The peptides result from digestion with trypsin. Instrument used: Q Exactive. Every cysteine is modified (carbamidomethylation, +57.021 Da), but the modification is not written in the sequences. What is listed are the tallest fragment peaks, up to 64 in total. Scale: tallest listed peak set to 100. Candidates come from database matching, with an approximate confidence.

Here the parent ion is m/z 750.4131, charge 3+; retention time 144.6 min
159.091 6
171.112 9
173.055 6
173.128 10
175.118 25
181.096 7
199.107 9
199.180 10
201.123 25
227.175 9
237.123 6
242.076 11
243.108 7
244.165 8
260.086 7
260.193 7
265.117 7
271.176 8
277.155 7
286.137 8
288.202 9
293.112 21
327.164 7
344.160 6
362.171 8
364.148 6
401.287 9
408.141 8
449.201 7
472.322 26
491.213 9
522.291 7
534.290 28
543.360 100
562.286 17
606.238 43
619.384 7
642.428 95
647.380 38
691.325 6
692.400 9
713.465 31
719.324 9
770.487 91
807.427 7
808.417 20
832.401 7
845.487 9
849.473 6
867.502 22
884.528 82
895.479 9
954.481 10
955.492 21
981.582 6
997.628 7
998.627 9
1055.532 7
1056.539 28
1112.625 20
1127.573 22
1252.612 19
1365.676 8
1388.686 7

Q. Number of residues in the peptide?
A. Residues: 20.

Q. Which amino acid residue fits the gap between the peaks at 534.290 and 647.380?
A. With a residue mass of 113.084, leucine or isoleucine (L/I) matches the gap of 113.090.

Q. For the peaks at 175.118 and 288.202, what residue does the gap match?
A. The step is 113.084; leucine or isoleucine (L/I) has residue mass 113.084 and matches it.

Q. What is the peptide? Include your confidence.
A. LKEYLPTYEDLNGAVAALLR
Reliability: 0.99
Runners-up: none found

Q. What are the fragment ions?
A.
171.112 → int AV
175.118 → y1
181.096 → int PT-18
199.107 → int PT
199.180 → int LL-28
227.175 → int LL
237.123 → int TY-28
243.108 → int NGA
265.117 → int TY
271.176 → y2-17
277.155 → int YL
288.202 → y2
293.112 → int EY
344.160 → int PTY-18
362.171 → int PTY
401.287 → y3
408.141 → int YED
472.322 → y4
491.213 → int PTYE
534.290 → b4
543.360 → y5
606.238 → int PTYED
619.384 → a5
642.428 → y6
647.380 → b5
713.465 → y7
719.324 → int PTYEDL
770.487 → y8
849.473 → y16-18^2
867.502 → y9-17
884.528 → y9
1112.625 → y11
1252.612 → b10
1365.676 → b11
Further peaks fit a co-eluting peptide: GDSLATFDGLFDLK, 2+, precursor 749.88. Ions: b2 173.055, b3 260.086, y4 522.291, y6 692.400, y7 807.427, y9 1055.532